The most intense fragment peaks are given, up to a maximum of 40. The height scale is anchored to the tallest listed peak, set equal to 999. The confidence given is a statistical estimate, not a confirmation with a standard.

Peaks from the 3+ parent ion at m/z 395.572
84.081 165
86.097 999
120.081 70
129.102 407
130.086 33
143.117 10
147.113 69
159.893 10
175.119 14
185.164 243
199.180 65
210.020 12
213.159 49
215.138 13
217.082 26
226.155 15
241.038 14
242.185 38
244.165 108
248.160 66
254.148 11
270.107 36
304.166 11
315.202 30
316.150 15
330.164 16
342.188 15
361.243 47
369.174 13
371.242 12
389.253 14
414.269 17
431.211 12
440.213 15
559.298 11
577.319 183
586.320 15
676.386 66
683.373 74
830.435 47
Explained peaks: 147.113 is y(1) +K, 244.165 is y(2) +P, 315.202 is y(3) +A, 414.269 is y(4) +V, 586.320 is y(6) +GD, 683.373 is y(7) +P, 342.188 is y(7)++, 830.435 is y(8) +F, 129.102 is y(1)-H2O, 130.086 is y(1)-NH3, 226.155 is y(2)-H2O, 199.180 is a(2), 242.185 is IK internal, 270.107 is PGD internal, 369.174 is PGDV internal, 389.253 is IKF internal, 440.213 is PGDVA internal, 84.081 is immonium K-NH3, 86.097 is immonium L/I, 120.081 is immonium F
First choice: IIKFPGDVAPK
Chance of being right: 99%
Modified residues: none | Formula: C57H93N13O14 | Calculated monoisotopic mass: 1183.6965 Da | Matched intensity: 73% | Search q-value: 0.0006 | Source protein: 72 kDa type IV collagenase (MMP2, P08253) | Taxon: Homo sapiens | Precursor neutral mass: 1183.694 Da | Termini: one end was not made by the enzyme

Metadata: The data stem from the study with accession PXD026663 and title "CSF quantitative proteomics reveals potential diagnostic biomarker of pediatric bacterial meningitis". The sample was taken from Homo sapiens. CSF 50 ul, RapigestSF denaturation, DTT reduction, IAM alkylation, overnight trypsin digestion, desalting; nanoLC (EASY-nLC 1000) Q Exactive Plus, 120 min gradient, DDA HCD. Conditions of this sample: material: cerebrospinal fluid. The protein sample was treated with trypsin for digestion. Multiply charged fragments may be listed at their singly charged m/z, since the data were charge-deconvoluted.